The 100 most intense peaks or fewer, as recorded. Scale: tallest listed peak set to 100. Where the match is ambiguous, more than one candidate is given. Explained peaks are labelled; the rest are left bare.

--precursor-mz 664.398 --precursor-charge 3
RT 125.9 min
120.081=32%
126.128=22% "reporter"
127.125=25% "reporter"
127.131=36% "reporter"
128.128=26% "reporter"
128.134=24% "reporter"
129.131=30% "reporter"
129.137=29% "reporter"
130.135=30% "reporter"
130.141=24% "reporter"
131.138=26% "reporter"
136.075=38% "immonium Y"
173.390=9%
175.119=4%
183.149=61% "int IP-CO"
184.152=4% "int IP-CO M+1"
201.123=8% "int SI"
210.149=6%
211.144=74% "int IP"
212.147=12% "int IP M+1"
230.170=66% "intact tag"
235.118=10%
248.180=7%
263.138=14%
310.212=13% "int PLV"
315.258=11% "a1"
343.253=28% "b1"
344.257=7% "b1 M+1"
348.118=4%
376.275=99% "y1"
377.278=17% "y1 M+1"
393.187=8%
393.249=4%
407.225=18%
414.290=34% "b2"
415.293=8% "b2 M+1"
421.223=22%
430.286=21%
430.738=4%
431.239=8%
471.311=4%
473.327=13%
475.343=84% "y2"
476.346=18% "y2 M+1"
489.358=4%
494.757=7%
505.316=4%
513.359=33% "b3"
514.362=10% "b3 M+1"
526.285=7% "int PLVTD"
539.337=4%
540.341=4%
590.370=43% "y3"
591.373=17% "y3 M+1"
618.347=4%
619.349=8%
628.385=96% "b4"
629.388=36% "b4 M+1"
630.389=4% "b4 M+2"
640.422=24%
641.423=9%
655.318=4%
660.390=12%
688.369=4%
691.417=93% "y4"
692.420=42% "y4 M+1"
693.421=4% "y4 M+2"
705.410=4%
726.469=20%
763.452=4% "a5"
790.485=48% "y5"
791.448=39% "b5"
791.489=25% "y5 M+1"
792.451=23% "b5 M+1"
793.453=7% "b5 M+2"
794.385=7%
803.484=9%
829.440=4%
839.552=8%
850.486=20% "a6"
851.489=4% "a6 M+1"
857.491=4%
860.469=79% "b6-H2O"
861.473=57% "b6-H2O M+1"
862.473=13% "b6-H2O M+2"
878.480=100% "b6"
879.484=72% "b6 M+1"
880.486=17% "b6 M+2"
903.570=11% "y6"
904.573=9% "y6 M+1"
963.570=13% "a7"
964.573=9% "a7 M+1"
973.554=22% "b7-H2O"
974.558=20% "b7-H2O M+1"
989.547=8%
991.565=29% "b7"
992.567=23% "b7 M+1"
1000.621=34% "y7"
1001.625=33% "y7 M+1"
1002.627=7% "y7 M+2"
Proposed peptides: {"(tmt)-LAVDYSIPLVTDVK(tmt)": "99%"}
Calculated monoisotopic mass: 1990.1756 Da
Matched intensity: 85%
Bond coverage: 13 of 13
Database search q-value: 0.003
Neutral mass: 1990.172 Da
Order taken from the database: none

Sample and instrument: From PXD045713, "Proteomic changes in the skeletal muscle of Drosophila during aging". The sample material stems from Drosophila melanogaster. Conditions of this sample: run type: fraction series; strain: w1118; material: thorax (skeletal muscle), male; mixed conditions: age 1 week and 8 weeks; fraction: 1. Digest: trypsin. Instrument: Orbitrap Fusion, HCD.